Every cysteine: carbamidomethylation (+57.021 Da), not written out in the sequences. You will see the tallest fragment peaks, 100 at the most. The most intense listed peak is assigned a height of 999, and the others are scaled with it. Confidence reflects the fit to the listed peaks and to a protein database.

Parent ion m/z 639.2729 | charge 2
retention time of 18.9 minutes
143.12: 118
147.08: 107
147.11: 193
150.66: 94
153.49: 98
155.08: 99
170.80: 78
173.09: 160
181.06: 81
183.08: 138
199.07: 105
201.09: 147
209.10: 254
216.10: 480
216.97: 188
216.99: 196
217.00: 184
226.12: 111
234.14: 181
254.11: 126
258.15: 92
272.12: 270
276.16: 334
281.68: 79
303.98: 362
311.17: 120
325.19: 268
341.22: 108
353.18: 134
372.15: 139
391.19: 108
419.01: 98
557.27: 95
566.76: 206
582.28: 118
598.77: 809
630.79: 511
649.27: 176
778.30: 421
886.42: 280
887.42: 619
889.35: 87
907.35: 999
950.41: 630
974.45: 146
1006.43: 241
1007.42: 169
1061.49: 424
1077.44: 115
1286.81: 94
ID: EAAVEEEEDEK
Confidence in the match: 99%
Not ruled out: n/a
Mods: none
Chemical formula: C51H80N12O26
Precursor mass error: +0.5 ppm
Share of listed intensity explained: 30%
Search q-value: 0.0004
From protein: Endoplasmin (HSP90B1, Q95M18)
Cleavage: one end was not made by the enzyme
Labelled peaks:
147.11,y1
173.09,a2
183.08,b2-H2O
201.09,b2
254.11,b3-H2O
258.15,y2-H2O
272.12,b3
353.18,b4-H2O
391.19,y3
649.27,y5
778.30,y6
889.35,y7-H2O
907.35,y7
1006.43,y8
1077.44,y9

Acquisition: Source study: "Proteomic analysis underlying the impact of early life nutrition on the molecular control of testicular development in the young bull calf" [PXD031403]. This one is from Bos taurus. Recorded for this sample: material: testes parenchyma. Digestion enzyme: trypsin. Run on Q Exactive, fragmented with HCD.